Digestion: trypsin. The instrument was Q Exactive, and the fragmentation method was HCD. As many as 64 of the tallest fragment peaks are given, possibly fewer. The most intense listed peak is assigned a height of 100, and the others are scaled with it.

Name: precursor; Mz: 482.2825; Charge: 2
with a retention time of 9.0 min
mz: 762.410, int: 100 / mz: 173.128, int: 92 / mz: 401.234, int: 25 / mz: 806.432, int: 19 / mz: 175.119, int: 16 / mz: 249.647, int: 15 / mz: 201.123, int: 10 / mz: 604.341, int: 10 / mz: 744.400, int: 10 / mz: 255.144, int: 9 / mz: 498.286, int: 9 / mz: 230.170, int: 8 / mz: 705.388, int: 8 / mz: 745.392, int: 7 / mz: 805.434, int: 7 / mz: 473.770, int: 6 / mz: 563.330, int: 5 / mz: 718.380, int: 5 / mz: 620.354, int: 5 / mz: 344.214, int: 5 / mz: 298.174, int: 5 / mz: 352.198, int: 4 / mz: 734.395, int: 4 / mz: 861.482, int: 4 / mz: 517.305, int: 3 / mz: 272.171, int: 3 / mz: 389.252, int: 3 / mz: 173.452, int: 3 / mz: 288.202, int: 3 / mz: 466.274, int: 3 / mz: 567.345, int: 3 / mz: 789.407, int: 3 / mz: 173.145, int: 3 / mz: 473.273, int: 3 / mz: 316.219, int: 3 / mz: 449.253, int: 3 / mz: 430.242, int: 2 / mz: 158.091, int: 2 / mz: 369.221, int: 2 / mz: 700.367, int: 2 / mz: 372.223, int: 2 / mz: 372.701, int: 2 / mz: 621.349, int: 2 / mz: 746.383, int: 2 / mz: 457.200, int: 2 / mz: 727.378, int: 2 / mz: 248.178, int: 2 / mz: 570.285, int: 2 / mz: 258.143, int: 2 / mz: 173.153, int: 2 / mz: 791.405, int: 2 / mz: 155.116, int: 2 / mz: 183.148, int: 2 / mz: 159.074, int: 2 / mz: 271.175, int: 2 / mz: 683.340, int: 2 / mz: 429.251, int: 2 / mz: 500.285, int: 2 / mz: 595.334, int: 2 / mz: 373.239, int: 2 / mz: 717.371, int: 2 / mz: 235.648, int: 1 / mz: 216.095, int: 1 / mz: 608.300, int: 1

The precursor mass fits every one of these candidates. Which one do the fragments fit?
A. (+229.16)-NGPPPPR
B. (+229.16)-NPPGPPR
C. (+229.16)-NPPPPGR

(+229.16)-NGPPPPR, labeled A. Series b and y, matched ions: 10 for A, 6 for B and 3 for C.

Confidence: 99%
Peak labels: 175.12 (y(1) +R); 272.17 (y(2) +P); 369.22 (y(3) +P); 466.27 (y(4) +P); 563.33 (y(5) +P); 620.35 (y(6) +G); 344.21 (b(1) +(+229.16)-N); 401.23 (b(2) +G); 498.29 (b(3) +P); 595.33 (b(4) +P); 158.09 (y(1)-17); 255.14 (y(2)-17); 352.20 (y(3)-17); 449.25 (y(4)-17); 316.22 (a(1)); 373.24 (a(2)); 567.35 (a(4)); 473.27 (prec-18^2); 473.77 (prec-17^2); 230.17 (intact tag)